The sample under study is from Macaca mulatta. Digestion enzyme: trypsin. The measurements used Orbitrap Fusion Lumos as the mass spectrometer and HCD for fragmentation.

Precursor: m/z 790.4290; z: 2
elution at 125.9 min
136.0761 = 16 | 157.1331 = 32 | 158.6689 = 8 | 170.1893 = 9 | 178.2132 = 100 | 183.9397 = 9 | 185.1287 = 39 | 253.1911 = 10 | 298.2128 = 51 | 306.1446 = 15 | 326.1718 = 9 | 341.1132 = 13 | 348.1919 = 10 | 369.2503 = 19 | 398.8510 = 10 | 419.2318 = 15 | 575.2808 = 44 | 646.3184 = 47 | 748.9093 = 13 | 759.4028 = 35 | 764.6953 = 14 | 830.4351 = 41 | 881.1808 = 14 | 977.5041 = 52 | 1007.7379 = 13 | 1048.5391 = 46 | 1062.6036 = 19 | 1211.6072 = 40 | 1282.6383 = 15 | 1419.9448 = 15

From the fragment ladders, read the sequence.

In neutral form, the 2+ precursor at m/z 790.4290 has a mass of 1578.843 Da.

Take water plus a proton (19.018) as the start and read the y series from the C-terminus:
y(n) 575.2808: +556.2630 = a stretch of undetermined residues
y(n) 646.3184: +71.0376 = A
y(n) 759.4028: +113.0844 = L/I
y(n) 830.4351: +71.0323 = A
y(n) 977.5041: +147.0690 = F
y(n) 1048.5391: +71.0350 = A
y(n) 1211.6072: +163.0681 = Y
y(n) 1282.6383: +71.0311 = A
End of the y ladder to MH+: 297.21 = a stretch of undetermined residues

Starting from a proton (1.007), the b series reads from the N-terminus:
b2 185.1287: +184.1214 = possibly A + L/I
b3 298.2128: +113.0841 = L/I
b4 369.2503: +71.0375 = A
b(n) 1062.6036: +693.3533 = a stretch of undetermined residues
Gap between the last b ion and the whole peptide (MH+, less water): 499.24 = a stretch of undetermined residues

b 1062.6036 plus y 575.2808 differs from the neutral mass plus two protons by 57.03 = G

That gives [184.1214 Da]LAYAFALAG[499.24 Da]; these steps do not settle the rest. Leu and Ile weigh the same, so both are written L.

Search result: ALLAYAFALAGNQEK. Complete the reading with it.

- AL: calculated 184.121, observed 184.1214
- NQEK: calculated 499.239, observed 499.24
The peptide's calculated mass is 1578.841 Da.

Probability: 99%
Interpreted peaks:
136.08: imm Y
157.13: a2
185.13: b2
298.21: b3
306.14: int AYA
348.19: int LAY
369.25: b4
419.23: int LAYA
575.28: y5
646.32: y6
759.40: y7
830.44: y8
977.50: y9
1048.54: y10
1062.60: b11
1211.61: y11
1282.64: y12